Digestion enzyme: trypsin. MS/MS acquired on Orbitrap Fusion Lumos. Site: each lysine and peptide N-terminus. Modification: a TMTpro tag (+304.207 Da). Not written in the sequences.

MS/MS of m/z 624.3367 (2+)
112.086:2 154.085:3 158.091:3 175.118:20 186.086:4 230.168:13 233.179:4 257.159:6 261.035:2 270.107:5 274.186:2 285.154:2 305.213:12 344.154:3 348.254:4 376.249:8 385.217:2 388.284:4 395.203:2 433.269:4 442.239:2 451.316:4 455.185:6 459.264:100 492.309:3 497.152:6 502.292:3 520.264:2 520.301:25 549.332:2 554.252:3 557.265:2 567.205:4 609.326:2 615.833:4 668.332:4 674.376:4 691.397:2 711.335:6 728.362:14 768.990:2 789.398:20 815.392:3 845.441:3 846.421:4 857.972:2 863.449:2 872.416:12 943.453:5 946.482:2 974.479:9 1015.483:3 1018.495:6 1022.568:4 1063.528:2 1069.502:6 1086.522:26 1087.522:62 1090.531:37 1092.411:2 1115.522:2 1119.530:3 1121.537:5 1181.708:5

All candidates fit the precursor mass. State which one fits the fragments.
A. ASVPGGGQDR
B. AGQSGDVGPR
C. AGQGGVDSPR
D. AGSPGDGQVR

D (AGSPGDGQVR).

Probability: 99%
Peak assignments:
112.086,imm. R-NH3
158.091,y1-NH3
175.118,y1
186.086,internal-GQ
257.159,y2-NH3
270.107,internal-PGD
274.186,y2
285.154,internal-GQV
305.213,cleaved tag
348.254,a1
376.249,b1
385.217,y3-NH3
433.269,b2
442.239,y4-NH3
455.185,internal-PGDGQ
459.264,y4
492.309,a3
502.292,b3-H2O
520.301,b3
554.252,internal-PGDGQV
557.265,y5-NH3
674.376,b5
711.335,y7-NH3
728.362,y7
789.398,b6
815.392,y8
846.421,b7
872.416,y9
946.482,a8
974.479,b8